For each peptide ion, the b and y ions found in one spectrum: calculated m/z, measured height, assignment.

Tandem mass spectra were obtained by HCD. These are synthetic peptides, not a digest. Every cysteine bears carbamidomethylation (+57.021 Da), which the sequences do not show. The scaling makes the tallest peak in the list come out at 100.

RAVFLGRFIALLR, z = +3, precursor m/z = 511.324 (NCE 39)
175.119 100% [y(1)], 288.203 12% [y(2)]
327.214 8% [b(3)], 400.748 22% [b(7) 2+]
472.324 39% [y(4)], 474.282 31% [b(4)]
529.845 3% [y(9) 2+], 530.824 6% [b(9) 2+]
566.343 45% [b(10) 2+], 585.408 21% [y(5)]
587.366 12% [b(5)], 603.380 10% [y(10) 2+]
622.885 49% [b(11) 2+], 644.388 11% [b(6)]
652.914 16% [y(11) 2+], 679.427 15% [b(12) 2+]
688.432 42% [y(12) 2+], 732.477 27% [y(6)]

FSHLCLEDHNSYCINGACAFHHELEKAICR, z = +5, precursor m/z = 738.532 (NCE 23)
175.119 6% [y(1)], 235.108 8% [b(2)]
260.139 3% [y(4) 2+], 324.187 12% [y(5) 2+]
335.150 6% [y(2)], 372.167 29% [b(3)]
388.708 3% [y(6) 2+], 431.556 9% [y(10) 3+]
445.250 14% [y(7) 2+], 448.234 8% [y(3)]
480.579 6% [y(11) 3+], 485.251 18% [b(4)]
504.258 3% [y(12) 3+], 519.271 26% [y(4)]
555.226 8% [b(13) 3+], 557.601 20% [y(13) 3+]
570.251 19% [b(9) 2+], 578.301 19% [y(9) 2+]
581.280 15% [y(14) 3+], 600.287 32% [y(15) 3+]
627.272 34% [b(10) 2+], 630.935 5% [b(15) 3+]
638.302 34% [y(16) 3+], 645.281 6% [b(5)]
646.830 28% [y(10) 2+], 649.942 44% [b(16) 3+]
670.788 28% [b(11) 2+], 673.621 7% [b(17) 3+]
675.996 11% [y(17) 3+], 720.364 52% [y(11) 2+]
729.340 42% [y(18) 3+], 752.320 35% [b(12) 2+]
755.883 49% [y(12) 2+], 758.365 9% [b(6)]
776.408 5% [y(6)], 783.694 8% [y(19) 3+]
812.705 17% [y(20) 3+], 832.335 64% [b(13) 2+]
835.898 100% [y(13) 2+], 850.719 9% [y(21) 3+]
871.417 25% [y(14) 2+], 887.408 7% [b(7)]
888.877 14% [b(14) 2+], 899.927 50% [y(15) 2+]
945.898 8% [b(15) 2+], 956.949 45% [y(16) 2+]
974.409 21% [b(16) 2+], 1002.435 7% [b(8)]
1009.928 9% [b(17) 2+], 1013.491 10% [y(17) 2+]

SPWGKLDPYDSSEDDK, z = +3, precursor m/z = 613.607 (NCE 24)
147.113 10% [y(1)], 185.092 38% [b(2)]
262.140 30% [y(2)], 340.640 3% [y(6) 2+]
371.171 11% [b(3)], 377.167 5% [y(3)]
392.703 33% [b(7) 2+], 398.154 3% [y(7) 2+]
428.193 2% [b(4)], 441.229 15% [b(8) 2+]
506.209 5% [y(4)], 522.761 28% [b(9) 2+]
528.212 84% [y(9) 2+], 556.288 4% [b(5)]
580.275 30% [b(10) 2+], 585.725 3% [y(10) 2+]
593.241 16% [y(5)], 623.791 8% [b(11) 2+]
667.307 2% [b(12) 2+], 669.372 5% [b(6)]
680.273 42% [y(6)], 706.315 6% [y(12) 2+]
734.826 54% [y(13) 2+], 784.399 42% [b(7)]
789.341 18% [b(14) 2+], 795.300 72% [y(7)]
827.865 100% [y(14) 2+], 846.855 3% [b(15) 2+]
876.392 3% [y(15) 2+], 881.452 3% [b(8)]
958.364 11% [y(8)], 1044.515 3% [b(9)]
1055.416 34% [y(9)], 1159.542 2% [b(10)]
1170.443 5% [y(10)], 1283.527 3% [y(11)]

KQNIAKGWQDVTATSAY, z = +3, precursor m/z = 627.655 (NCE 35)
182.081 100% [y(1)], 253.118 16% [y(2)]
257.161 1% [b(2)], 340.150 1% [y(3)]
371.204 2% [b(3)], 484.288 5% [b(4)]
527.793 3% [b(9) 2+], 555.325 6% [b(5)]
585.307 11% [b(10) 2+], 634.841 8% [b(11) 2+]
683.420 3% [b(6)], 685.365 8% [b(12) 2+]
720.883 5% [b(13) 2+]

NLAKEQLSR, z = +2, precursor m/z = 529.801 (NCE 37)
175.119 14% [y(1)], 228.134 44% [b(2)]
262.151 9% [y(2)], 299.171 16% [b(3)]
375.235 9% [y(3)], 380.719 22% [y(6) 2+]
416.238 24% [y(7) 2+], 442.745 1% [b(8) 2+]
472.780 10% [y(8) 2+], 503.294 34% [y(4)]
556.309 2% [b(5)], 632.336 75% [y(5)]
684.367 1% [b(6)], 760.431 61% [y(6)]
831.468 100% [y(7)], 944.552 2% [y(8)]

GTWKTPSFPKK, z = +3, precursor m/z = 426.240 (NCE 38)
147.113 24% [y(1)], 159.076 20% [b(2)]
186.634 4% [y(3) 2+], 275.208 26% [y(2)]
352.211 3% [y(6) 2+], 372.261 100% [y(3)]
473.251 3% [b(4)], 519.329 17% [y(4)]
574.298 9% [b(5)], 606.361 12% [y(5)]
703.414 15% [y(6)], 804.461 7% [y(7)]
932.556 2% [y(8)]

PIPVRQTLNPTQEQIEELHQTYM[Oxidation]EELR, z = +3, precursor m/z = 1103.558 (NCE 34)
175.119 39% [y(1)], 211.144 46% [b(2)]
288.203 55% [y(2)], 417.246 18% [y(3)]
510.303 13% [b(9) 2+], 546.288 11% [y(4)]
563.366 9% [b(5)], 611.780 25% [y(9) 2+]
732.843 7% [y(11) 2+], 737.904 14% [b(13) 2+]
801.934 9% [b(14) 2+], 856.387 7% [y(6)]
905.557 21% [b(8)], 957.435 30% [y(7)]
1019.600 100% [b(9)], 1085.493 40% [y(8)]
1112.590 11% [b(19) 2+], 1217.700 11% [b(11)]
1222.552 27% [y(9)], 1335.636 13% [y(10)]
1345.759 19% [b(12)], 1464.679 13% [y(11)]
1474.801 19% [b(13)], 1593.721 16% [y(12)]